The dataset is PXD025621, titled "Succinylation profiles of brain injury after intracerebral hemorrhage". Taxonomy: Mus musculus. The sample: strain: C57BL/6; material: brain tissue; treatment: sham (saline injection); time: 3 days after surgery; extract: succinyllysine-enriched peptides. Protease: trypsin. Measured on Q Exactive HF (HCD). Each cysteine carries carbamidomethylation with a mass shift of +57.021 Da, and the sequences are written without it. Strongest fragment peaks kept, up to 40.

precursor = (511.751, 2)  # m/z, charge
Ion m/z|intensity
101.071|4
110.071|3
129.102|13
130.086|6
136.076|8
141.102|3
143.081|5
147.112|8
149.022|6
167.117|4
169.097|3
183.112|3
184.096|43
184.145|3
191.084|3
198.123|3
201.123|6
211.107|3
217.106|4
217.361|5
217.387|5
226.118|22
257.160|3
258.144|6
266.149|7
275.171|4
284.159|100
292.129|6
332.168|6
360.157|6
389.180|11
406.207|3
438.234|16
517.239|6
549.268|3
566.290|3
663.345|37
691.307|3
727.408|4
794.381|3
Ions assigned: 147.112 -> y1, 275.171 -> y2, 438.234 -> y3, 566.290 -> y4, 663.345 -> y5, 794.381 -> y6, 360.157 -> b2, 129.102 -> y1-18, 130.086 -> y1-17, 257.160 -> y2-18, 258.144 -> y2-17, 549.268 -> y4-17, 389.180 -> y6-17(2+), 201.123 -> a1, 332.168 -> a2, 517.239 -> int PQYQ, 101.071 -> imm Q, 136.076 -> imm Y
Proposed peptide: K(+100.02)MPQYQK
Match probability: 99%
Backbone bonds with an ion: 6 of 6 | Measured neutral mass: 1021.487 Da